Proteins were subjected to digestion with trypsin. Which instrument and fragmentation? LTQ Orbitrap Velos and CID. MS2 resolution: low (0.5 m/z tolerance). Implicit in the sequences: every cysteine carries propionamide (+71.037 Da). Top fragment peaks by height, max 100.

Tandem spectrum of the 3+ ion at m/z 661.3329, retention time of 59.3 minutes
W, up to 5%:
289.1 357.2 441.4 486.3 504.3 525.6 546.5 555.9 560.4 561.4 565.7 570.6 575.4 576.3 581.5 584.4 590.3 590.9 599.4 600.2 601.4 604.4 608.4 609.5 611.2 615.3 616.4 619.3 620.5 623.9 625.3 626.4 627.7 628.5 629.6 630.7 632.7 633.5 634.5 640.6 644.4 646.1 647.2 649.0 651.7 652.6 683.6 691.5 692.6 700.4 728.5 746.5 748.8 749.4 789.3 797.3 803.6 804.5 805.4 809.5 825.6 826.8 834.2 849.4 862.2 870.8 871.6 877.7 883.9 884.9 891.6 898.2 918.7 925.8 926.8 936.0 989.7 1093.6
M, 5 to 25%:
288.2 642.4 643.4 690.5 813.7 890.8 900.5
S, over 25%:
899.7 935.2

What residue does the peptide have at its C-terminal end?
Lysine (K).

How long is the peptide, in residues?
Number of residues: 18.

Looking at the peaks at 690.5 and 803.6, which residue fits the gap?
The gap amounts to 113.1; the matching residue is leucine or isoleucine (L/I) at residue mass 113.1.

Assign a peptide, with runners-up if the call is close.
1. IAGDELEHQGELADMIIK (99%)

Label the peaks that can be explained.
[(504.3, "y(4)"), (590.3, "b(11) 2+"), (647.2, "b(12) 2+"), (690.5, "y(6)"), (691.5, "y(6) isotope"), (692.6, "y(12) 2+"), (803.6, "y(7)"), (804.5, "y(7) isotope"), (813.7, "y(14) 2+"), (899.7, "y(16) 2+"), (918.7, "b(17) 2+"), (935.2, "y(17) 2+")]